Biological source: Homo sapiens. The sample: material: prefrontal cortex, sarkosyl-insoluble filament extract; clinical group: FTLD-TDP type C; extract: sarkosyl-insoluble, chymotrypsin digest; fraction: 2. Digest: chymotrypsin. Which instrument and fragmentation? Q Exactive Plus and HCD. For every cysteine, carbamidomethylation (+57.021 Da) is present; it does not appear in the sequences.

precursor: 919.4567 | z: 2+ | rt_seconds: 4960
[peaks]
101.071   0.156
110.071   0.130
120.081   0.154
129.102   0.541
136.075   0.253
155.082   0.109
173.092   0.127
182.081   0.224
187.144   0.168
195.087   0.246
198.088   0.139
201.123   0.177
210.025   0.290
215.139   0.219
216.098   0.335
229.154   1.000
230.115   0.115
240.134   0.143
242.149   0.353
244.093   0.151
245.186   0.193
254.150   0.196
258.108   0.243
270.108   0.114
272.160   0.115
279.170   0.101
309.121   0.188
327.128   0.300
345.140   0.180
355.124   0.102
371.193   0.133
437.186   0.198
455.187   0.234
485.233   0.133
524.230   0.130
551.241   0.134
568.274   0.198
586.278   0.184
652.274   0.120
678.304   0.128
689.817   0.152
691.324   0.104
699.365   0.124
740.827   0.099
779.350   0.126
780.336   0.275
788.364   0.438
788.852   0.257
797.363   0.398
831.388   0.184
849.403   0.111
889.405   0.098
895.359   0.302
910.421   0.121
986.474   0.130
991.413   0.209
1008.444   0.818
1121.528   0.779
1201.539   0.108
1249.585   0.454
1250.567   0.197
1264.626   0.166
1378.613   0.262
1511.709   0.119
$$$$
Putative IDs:
1) GHNQSQQDILQENTIL (prob. 99%)
Modifications: none; Elemental formula: C76H124N24O29; Monoisotopic mass: 1836.8966 Da; Backbone bonds with an ion: 10 of 15; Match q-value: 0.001
Peak annotations: 101.071 = immonium Q, 110.071 = immonium H, 195.087 = b2+, 245.186 = y2+, 327.128 = ENT-H2O internal, 345.140 = ENT internal, 371.193 = LQE internal, 437.186 = b4+, 485.233 = QQDI internal, 652.274 = b6+, 689.817 = b12++, 699.365 = y6-H2O+, 780.336 = b7+, 788.364 = b14-H2O++, 788.852 = b14-NH3++, 797.363 = b14++, 895.359 = b8+, 991.413 = b9-NH3+, 1008.444 = b9+, 1121.528 = b10+, 1249.585 = b11+, 1378.613 = b12+